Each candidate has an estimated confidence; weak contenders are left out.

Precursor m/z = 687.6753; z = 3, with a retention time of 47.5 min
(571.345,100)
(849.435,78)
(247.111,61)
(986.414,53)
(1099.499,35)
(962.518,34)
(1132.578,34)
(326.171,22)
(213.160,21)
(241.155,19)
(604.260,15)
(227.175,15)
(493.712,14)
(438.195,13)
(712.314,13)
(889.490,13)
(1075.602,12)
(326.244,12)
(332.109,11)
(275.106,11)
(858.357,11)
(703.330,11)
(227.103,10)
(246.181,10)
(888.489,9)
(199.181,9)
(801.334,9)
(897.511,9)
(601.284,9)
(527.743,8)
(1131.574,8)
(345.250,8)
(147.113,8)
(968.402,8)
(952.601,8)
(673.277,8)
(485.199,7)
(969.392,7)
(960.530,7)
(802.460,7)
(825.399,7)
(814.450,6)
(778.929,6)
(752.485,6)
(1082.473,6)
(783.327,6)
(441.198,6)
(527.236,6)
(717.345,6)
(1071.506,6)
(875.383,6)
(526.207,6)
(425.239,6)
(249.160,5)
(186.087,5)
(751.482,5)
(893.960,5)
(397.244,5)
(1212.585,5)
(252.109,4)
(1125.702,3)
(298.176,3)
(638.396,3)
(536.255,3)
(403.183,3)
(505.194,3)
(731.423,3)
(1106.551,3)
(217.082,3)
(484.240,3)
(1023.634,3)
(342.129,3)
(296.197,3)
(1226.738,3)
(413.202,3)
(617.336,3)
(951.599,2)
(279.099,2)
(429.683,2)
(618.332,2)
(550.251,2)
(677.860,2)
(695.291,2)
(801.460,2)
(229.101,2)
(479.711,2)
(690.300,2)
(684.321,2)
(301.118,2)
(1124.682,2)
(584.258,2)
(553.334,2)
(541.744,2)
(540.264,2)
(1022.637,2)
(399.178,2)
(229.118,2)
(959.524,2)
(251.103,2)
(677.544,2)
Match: unassigned
Neutral mass: 2060.004 Da

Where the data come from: Sample: Synechocystis sp. PCC 6803 substr. GT-I. The sample: strain: PCC 6803 substrain GT-I; material: cells; medium: BG-11; setting: turbidostat photobioreactor, artificial day-night light regime, 7% CO2. Protease for the digest: trypsin. Spectra were acquired by HCD fragmentation; the instrument was Q Exactive HF.